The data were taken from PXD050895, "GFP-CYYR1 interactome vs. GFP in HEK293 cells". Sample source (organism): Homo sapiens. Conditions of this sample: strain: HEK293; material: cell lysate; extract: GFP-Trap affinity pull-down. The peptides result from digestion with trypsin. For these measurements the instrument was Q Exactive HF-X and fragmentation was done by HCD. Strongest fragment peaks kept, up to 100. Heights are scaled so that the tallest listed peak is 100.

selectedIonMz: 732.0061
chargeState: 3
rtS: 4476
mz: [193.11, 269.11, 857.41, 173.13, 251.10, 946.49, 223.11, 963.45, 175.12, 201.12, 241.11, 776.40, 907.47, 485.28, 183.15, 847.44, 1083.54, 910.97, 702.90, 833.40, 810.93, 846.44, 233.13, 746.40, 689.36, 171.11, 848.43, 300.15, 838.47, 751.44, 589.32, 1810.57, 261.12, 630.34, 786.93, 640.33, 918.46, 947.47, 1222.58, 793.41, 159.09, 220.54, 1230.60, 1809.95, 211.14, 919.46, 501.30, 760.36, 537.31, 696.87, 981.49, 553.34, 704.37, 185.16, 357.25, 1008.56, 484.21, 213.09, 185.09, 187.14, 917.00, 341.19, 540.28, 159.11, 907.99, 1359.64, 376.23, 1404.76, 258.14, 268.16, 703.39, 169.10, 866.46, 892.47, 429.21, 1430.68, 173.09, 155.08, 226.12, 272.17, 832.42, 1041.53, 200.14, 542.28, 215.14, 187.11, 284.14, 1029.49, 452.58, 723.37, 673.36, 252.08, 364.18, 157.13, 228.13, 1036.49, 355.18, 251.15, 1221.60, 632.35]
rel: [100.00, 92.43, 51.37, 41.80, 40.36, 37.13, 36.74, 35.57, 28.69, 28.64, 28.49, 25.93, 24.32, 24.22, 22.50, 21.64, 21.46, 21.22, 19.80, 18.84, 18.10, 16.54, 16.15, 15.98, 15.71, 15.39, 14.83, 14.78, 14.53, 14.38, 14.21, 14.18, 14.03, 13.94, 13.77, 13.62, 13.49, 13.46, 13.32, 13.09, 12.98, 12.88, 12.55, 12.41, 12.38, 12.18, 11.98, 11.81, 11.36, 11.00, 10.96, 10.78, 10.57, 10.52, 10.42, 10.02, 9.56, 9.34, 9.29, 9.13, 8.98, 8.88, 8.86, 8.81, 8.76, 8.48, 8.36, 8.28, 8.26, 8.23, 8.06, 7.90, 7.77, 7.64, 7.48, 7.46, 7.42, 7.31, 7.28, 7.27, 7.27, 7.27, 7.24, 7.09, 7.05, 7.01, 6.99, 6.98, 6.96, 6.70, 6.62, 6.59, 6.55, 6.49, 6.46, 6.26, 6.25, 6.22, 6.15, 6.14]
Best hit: HMPDPWAEFHLEDIATER - very strong
Molecular formula: C98H140N26O30S
Matched intensity: 26%
Bonds covered: 11 of 17
Neutral mass: 2192.996 Da
Order not shown by the fragments: H1-M2, P3-D4, P5-W6, I14-E17
Peak annotations: y1 +R (175.12), y5 (589.32), y6 +D (704.37), y7 +E (833.40), y8 +L (946.49), y9 +H (1083.54), y9^2 (542.28), y10 +F (1230.60), y11 +E (1359.64), y12 +A (1430.68), y14^2 +PW (857.41), y16^2 +PD (963.45), b2 +HM (269.11), a2 (241.11), internal PWA (355.18), Imm-W (159.09)